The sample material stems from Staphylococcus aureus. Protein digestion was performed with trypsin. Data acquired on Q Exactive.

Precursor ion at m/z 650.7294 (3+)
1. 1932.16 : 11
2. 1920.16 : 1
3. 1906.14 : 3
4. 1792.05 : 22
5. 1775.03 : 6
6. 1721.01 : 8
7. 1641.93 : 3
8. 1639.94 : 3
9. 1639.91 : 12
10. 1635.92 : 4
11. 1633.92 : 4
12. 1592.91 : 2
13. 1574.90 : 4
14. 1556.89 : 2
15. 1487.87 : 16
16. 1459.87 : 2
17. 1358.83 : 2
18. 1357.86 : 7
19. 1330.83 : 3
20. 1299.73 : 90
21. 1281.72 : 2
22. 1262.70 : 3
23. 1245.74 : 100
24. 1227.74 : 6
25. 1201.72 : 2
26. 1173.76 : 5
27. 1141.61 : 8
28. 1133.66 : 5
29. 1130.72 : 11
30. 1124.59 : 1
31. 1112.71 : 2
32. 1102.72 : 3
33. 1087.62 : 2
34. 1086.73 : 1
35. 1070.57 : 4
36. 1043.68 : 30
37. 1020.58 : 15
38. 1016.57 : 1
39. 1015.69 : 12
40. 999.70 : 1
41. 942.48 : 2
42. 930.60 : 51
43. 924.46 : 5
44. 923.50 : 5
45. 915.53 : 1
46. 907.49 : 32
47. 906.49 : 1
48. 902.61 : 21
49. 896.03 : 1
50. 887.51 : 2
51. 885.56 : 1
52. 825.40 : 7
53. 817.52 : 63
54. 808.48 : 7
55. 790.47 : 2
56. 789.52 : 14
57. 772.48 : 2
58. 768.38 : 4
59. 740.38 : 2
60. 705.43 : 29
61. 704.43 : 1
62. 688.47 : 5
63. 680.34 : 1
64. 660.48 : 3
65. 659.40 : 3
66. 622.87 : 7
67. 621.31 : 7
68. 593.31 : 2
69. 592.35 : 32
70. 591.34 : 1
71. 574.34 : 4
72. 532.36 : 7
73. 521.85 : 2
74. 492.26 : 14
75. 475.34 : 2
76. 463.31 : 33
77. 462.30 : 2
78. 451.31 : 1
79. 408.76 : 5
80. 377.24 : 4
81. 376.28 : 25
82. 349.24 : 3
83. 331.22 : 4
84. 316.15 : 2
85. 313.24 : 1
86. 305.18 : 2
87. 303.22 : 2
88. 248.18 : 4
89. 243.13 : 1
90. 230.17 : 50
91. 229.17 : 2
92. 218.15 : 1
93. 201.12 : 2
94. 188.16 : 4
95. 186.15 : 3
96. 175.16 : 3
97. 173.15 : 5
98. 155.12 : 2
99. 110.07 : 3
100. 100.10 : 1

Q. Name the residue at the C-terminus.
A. K = lysine.

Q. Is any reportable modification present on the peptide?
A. Yes, the peptide is modified: a TMT 6/10/11-plex tag on the N-terminus, a TMT 6/10/11-plex tag on K2 and a TMT 6/10/11-plex tag on K11.

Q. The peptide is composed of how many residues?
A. Its length is 11 residues.

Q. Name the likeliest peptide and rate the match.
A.
- [TMT6plex]-TK[TMT6plex]EIISDIESK[TMT6plex] (0.99)

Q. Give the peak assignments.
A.
| m/z | ion |
|---|---|
| 376.28 | y1 |
| 463.31 | y2 |
| 592.35 | y3 |
| 705.43 | y4 |
| 907.49 | y6 |
| 1020.58 | y7 |
| 1133.66 | y8 |
| 1262.70 | y9 |
| 331.22 | b1 |
| 688.47 | b2 |
| 817.52 | b3 |
| 930.60 | b4 |
| 1043.68 | b5 |
| 1130.72 | b6 |
| 1245.74 | b7 |
| 1358.83 | b8 |
| 1487.87 | b9 |
| 1574.90 | b10 |
| 574.34 | y3-H2O |
| 1112.71 | b6-H2O |
| 1227.74 | b7-H2O |
| 1556.89 | b10-H2O |
| 303.22 | a1 |
| 660.48 | a2 |
| 789.52 | a3 |
| 902.61 | a4 |
| 1015.69 | a5 |
| 1102.72 | a6 |
| 1330.83 | a8 |
| 1459.87 | a9 |
| 201.12 | internal IS |
| 243.13 | internal EI |
| 316.15 | internal ISD |
| 230.17 | cleaved tag |

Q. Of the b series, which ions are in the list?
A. b1, b2, b3, b4, b5, b6, b7, b8, b9 and b10.